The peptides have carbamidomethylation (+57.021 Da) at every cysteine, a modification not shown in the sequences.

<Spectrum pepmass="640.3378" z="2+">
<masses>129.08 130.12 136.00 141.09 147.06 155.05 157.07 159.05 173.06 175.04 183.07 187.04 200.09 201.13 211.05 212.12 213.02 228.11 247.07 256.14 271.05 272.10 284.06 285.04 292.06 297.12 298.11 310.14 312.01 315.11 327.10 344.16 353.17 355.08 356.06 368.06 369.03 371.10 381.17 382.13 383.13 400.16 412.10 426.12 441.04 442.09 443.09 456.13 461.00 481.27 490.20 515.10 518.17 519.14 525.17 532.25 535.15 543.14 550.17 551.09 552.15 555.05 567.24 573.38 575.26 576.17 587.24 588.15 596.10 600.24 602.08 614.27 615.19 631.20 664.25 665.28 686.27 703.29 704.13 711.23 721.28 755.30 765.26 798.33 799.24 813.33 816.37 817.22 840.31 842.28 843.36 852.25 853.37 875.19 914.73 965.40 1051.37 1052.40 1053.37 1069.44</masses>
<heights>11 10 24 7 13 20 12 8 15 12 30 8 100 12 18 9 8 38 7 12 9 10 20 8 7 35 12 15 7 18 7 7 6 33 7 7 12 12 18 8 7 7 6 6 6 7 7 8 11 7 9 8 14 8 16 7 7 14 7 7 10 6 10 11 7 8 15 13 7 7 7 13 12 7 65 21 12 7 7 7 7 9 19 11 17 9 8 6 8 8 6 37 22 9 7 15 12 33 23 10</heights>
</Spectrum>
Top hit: NLSISTPWAYK
Assignment confidence: 99%
Not ruled out: -
PTMs: none | Elemental formula: C60H90N14O17 | Calculated mass: 1278.6608 Da | Bond coverage: 9 of 10 | Protein: 4-diphosphocytidyl-2-C-methyl-D-erythritol kinase (ispE, Q10VR1) | Taxon: Trichodesmium erythraeum | Precursor neutral mass: 1278.661 Da
Peaks accounted for: {"a2+": 200.09, "y5+": 664.25, "b2+": 228.11, "y7+": 852.25, "b3-H2O+": 297.12, "y9+": 1052.40, "imm Y": 136.00, "y9+ 13C": 1053.37, "y7+ 13C": 853.37, "y5+ 13C": 665.28, "y6+": 765.26, "b2-NH3+": 211.05, "y3+": 381.17, "b3+": 315.11, "y2+": 310.14, "y8+": 965.40, "y1+": 147.06, "y1-H2O+": 129.08, "y4+": 567.24, "b5+": 515.10, "imm W": 159.05, "y2-H2O+": 292.06, "precursor-H2O++": 631.20, "a4+": 400.16, "y4-NH3+": 550.17}

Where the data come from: The sample comes from Trichodesmium erythraeum IMS101. Recorded for this sample: strain: IMS101. Protease for the digest: trypsin. Mass spectrometer: Orbitrap Fusion. MS2 resolution: low (0.5 m/z tolerance).